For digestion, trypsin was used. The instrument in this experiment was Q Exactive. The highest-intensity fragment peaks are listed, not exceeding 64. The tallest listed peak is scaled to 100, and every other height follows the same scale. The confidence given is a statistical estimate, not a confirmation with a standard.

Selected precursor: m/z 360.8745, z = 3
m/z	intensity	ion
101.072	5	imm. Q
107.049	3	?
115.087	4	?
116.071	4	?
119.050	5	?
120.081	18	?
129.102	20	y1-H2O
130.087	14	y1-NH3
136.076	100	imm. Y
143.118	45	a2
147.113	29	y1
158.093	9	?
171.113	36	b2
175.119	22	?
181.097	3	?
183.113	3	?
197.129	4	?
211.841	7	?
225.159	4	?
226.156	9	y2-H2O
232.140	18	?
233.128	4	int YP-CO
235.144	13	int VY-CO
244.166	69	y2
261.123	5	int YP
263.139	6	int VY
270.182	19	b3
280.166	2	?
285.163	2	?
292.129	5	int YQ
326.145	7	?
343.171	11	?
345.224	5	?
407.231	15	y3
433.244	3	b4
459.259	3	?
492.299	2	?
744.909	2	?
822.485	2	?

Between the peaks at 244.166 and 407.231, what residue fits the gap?
Here the gap is 163.065, a match for tyrosine (Y) with its residue mass of 163.063.

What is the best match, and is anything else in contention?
{"AVVYQIYPK": "99%"}

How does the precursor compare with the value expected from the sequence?
Taking 360.8745 as the calculated m/z, the error equals +0.1 ppm.

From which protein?
Trehalose-6-phosphate hydrolase (treA, P39795), residues 12 to 20.

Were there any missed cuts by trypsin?
None.